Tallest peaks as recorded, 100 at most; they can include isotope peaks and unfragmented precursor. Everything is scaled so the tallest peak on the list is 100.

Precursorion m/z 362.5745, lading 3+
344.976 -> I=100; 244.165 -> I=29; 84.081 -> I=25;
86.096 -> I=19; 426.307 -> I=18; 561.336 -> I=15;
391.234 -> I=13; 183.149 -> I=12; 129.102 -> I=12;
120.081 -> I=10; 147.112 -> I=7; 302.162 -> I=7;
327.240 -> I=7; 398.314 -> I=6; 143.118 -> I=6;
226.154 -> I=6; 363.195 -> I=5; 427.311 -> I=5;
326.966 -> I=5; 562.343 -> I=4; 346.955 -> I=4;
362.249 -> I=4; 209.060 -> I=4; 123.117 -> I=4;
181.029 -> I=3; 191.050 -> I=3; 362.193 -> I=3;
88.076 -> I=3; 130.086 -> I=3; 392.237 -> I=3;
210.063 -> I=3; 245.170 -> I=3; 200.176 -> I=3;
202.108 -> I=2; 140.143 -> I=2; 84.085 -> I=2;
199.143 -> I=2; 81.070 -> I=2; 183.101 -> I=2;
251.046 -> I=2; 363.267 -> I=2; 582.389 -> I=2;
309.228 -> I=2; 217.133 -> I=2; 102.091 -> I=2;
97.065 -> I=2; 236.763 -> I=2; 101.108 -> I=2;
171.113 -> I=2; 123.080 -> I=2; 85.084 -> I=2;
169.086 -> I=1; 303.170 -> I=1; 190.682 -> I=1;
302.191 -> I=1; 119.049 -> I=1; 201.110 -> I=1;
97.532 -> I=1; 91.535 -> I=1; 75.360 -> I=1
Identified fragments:
y1 147.112
y2 244.165
y3 391.234
y5 561.336
b3 327.240
b4 426.307
b6 582.389
y1-18 129.102
y1-17 130.086
y2-18 226.154
b3-18 309.228
a1 101.108
a2 200.176
a4 398.314
imm K-17 84.081
imm L/I 86.096
imm F 120.081
imm K-17 M+1 85.084
y2 M+1 245.170
y3 M+1 392.237
b4 M+1 427.311
y5 M+1 562.343
Matches:
1. KVVVVGIFPK (99%)
PTMs: none; Calculated mass: 1084.7009 Da; Intensity explained: 48%; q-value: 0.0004; Precursor neutral mass: 1084.702 Da

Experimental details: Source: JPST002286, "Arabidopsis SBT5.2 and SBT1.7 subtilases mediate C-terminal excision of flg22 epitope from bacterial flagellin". Apoplastic fluid or o-chlorophenol-extracted culture medium proteins (or gel pieces) reduced with TCEP, alkylated, Lys-C/trypsin digested, C18 desalted; flagellin digests extracted without trypsin. Nano-LC C18, Q Exactive DDA, HCD top10. Recorded for this sample: organism: Arabidopsis thaliana; strain: Columbia; material: native 2D gel piece of submerged culture medium; genotype: wild type; medium: B5 liquid medium with 1% sucrose; extract: in-gel Lys-C/trypsin digest. Protein digestion was performed with trypsin. Fragmentation: HCD; instrument: Q Exactive.